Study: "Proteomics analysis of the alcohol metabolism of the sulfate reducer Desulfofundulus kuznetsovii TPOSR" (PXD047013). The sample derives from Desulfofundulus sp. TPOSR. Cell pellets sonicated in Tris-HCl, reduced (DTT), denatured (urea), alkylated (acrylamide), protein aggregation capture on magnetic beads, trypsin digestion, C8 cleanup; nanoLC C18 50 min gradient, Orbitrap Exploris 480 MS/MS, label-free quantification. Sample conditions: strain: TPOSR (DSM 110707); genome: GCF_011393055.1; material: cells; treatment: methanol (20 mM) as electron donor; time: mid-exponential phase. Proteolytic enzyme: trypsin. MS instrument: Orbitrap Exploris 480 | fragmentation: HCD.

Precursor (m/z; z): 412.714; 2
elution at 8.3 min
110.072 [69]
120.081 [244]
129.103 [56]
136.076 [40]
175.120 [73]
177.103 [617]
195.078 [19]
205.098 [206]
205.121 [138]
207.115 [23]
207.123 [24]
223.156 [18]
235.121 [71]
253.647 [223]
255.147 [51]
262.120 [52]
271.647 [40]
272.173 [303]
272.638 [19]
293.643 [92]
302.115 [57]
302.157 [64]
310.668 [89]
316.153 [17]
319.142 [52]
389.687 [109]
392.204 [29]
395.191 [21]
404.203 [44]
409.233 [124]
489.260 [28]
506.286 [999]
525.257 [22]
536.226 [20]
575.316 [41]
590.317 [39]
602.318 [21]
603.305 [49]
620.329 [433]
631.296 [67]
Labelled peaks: y1+ = 175.12, y2+ = 272.17, y3+ = 409.23, y4+ = 506.29, y4++ = 253.65, y5+ = 620.33, y5++ = 310.67, b2+ = 205.10, b3+ = 319.14, y2-NH3+ = 255.15, y3-NH3+ = 392.20, y4-NH3+ = 489.26, y5-NH3+ = 603.31, y5-NH3++ = 302.16, b3-NH3+ = 302.12, b5-NH3+ = 536.23, a2+ = 177.10, parent-NH3++ = 404.20, int. PH = 235.12, int. FN = 262.12, H immonium = 110.07, F immonium = 120.08
ID: GFNPHPR (confident, 99%)
Molecular formula: C37H53N13O9
Calculated mass: 823.4089 Da
Cleavages seen: 5 of 6
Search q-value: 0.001
Observed mass: 823.413 Da
Order not fixed by the main ion series: G1-F2